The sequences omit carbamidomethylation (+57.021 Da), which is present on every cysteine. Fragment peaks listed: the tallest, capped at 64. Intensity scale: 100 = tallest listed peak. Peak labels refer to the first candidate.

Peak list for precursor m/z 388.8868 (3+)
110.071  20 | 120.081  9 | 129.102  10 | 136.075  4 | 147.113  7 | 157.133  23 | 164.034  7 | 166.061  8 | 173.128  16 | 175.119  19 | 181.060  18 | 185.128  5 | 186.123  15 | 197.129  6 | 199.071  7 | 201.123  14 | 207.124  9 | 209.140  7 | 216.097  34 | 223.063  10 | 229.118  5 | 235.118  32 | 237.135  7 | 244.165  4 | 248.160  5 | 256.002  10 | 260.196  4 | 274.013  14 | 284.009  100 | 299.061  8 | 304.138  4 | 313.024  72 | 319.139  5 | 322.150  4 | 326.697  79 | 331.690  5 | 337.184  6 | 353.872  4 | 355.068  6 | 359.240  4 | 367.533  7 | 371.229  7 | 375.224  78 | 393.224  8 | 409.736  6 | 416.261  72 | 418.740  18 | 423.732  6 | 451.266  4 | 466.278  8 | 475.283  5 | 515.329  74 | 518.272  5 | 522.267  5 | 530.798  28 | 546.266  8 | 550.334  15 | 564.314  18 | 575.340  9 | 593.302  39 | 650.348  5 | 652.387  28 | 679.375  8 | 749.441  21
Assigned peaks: y(1) (175.119) | y(3) (359.240) | y(4) (416.261) | y(5) (515.329) | y(6) (652.387) | y(6)++ (326.697) | y(7) (749.441) | y(7)++ (375.224) | y(8)++ (418.740) | y(9)++ (475.283) | b(2) (216.097) | y(8)-H2O++ (409.736) | y(9)-H2O++ (466.278) | y(10)-NH3++ (530.798) | b(2)-NH3 (199.071) | int. AL-CO (157.133) | int. LS-CO (173.128) | int. AL (185.128) | int. LS (201.123) | int. PH-CO (207.124) | int. HV-CO (209.140) | int. PH (235.118) | int. HV (237.135) | int. SPH-H2O (304.138) | int. SPH (322.150) | imm(H) (110.071)
Sequence: SQLSPHVGALR
Assignment confidence: 0.99
Competing matches: none
Modifications: none | Formula: C50H85N17O15 | Theoretical neutral mass: 1163.6411 Da | Share of listed intensity explained: 56% | Bonds covered: 8 of 10 | Species: Homo sapiens | Observed mass: 1163.639 Da

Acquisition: Origin (species): Homo sapiens. Fragment ions were generated by HCD.